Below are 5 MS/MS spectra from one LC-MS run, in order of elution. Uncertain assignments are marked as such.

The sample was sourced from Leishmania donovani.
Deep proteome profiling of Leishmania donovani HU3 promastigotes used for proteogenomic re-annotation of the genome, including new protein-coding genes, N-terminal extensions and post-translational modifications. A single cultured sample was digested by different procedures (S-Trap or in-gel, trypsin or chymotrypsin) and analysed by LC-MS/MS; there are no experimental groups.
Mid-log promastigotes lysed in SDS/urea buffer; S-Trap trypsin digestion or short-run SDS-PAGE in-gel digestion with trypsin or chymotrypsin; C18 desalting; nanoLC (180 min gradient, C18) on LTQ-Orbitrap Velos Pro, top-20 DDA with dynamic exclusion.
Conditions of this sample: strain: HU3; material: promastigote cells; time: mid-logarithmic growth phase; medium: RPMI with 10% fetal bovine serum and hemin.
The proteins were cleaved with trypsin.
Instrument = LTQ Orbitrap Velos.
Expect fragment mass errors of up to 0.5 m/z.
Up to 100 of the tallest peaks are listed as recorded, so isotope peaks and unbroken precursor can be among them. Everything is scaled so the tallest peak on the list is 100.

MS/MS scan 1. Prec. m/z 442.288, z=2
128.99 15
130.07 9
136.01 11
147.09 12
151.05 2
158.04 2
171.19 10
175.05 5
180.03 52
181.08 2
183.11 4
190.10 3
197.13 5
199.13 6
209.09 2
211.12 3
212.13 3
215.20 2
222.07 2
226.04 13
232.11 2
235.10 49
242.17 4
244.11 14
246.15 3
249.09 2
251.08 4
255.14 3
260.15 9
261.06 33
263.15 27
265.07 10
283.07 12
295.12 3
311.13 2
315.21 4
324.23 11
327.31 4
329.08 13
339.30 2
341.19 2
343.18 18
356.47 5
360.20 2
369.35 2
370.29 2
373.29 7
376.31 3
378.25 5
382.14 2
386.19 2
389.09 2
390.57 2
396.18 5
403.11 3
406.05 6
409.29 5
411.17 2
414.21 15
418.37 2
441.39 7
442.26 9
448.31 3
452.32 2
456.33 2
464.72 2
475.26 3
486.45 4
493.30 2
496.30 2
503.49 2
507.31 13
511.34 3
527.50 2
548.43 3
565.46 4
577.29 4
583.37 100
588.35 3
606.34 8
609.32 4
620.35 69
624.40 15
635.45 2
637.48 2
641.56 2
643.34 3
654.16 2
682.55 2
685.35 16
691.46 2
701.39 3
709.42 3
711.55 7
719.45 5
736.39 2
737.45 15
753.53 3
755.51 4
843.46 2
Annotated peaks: y1 +K at 147.09 | y2 +L at 260.15 | y3 +L at 373.29 | y4++ +I at 244.11 | y5 +P at 583.37 | y6 +K at 711.55 | y7++ +D at 414.21 | b5 at 511.34 | b6 +L at 624.40 | b7 +L at 737.45 | y1-H2O at 128.99 | y2-H2O at 242.17 | b3-H2O at 283.07 | b5-H2O at 493.30 | b6-H2O at 606.34 | b7-H2O at 719.45
First choice: GDKPILLK
Confidence: 98%

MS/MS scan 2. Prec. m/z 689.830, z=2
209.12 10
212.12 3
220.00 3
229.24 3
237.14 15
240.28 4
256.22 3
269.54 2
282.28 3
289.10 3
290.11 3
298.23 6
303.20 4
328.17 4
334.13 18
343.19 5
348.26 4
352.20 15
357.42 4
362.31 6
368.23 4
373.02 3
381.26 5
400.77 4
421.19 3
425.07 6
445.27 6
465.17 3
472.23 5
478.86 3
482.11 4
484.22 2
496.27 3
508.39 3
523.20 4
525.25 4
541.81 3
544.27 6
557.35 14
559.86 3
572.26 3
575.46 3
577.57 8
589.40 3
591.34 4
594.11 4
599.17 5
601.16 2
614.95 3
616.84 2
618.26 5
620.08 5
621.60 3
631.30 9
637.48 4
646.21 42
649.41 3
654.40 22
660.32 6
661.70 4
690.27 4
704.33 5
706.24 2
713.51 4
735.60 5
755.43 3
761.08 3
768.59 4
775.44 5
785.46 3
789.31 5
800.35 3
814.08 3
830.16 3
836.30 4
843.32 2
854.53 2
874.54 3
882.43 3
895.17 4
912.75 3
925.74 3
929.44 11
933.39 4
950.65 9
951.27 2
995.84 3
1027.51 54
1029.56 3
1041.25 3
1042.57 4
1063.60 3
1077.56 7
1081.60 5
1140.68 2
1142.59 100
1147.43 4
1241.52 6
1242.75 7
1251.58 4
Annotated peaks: y7 at 843.32 | y9 +PS at 1027.51 | y10 +D at 1142.59 | y11 +V at 1241.52 | b2 +HV at 237.14 | b3 +D at 352.20 | b8 at 929.44 | b3-H2O at 334.13 | a2 at 209.12 | a4 at 421.19
First choice: HVDPSMYVSTSR
Confidence: 75%
Alternatives: another sequence or form, 25%

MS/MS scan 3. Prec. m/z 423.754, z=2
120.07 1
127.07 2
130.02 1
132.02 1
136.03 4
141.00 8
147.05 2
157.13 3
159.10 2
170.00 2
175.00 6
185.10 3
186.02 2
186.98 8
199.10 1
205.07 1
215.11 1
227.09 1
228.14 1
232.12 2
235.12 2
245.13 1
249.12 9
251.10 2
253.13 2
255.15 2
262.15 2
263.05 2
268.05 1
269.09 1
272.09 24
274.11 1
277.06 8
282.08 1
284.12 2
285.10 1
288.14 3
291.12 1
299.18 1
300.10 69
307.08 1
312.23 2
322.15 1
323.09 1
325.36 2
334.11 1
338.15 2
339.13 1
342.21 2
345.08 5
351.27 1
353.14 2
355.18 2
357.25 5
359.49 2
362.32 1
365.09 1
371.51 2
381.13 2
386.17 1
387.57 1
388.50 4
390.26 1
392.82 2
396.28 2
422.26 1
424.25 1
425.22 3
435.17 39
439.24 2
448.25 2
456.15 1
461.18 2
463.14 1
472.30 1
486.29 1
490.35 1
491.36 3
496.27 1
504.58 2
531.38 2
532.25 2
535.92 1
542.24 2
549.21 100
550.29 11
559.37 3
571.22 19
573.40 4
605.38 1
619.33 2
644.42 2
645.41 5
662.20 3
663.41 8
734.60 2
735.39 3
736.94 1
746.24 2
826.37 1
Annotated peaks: none
First choice: none found

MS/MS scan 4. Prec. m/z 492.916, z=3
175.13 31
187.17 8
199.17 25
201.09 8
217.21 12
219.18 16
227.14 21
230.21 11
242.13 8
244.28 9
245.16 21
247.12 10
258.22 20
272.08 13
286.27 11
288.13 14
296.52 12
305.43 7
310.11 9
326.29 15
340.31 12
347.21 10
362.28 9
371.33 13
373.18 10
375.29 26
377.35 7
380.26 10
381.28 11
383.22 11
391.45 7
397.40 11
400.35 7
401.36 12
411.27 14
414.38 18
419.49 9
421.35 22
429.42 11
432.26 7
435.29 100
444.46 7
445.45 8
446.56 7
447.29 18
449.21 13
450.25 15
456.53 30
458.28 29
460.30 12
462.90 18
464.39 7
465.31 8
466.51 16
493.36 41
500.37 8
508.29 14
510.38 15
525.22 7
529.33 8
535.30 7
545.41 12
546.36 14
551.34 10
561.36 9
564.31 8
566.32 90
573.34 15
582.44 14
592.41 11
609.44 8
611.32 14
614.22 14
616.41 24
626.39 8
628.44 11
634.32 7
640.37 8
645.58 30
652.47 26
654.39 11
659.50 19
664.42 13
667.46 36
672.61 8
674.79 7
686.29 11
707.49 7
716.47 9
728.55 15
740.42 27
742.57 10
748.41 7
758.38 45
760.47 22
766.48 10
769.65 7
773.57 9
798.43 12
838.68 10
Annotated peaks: none
First choice: no reliable match

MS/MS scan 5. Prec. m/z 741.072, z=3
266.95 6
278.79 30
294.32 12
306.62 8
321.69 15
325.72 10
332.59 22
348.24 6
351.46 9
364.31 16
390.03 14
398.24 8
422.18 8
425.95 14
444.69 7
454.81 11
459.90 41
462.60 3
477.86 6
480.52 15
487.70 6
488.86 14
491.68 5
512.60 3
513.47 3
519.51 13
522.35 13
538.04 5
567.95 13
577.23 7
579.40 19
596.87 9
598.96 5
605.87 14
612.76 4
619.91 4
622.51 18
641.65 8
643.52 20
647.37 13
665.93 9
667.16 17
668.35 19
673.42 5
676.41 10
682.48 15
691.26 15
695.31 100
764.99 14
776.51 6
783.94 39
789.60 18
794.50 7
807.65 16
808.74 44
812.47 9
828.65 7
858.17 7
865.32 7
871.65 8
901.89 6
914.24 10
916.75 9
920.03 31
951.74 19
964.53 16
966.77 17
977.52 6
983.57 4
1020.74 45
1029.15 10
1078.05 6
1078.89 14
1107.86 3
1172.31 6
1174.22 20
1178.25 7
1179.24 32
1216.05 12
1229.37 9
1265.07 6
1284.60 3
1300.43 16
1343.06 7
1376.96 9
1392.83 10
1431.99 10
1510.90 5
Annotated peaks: none
First choice: not identified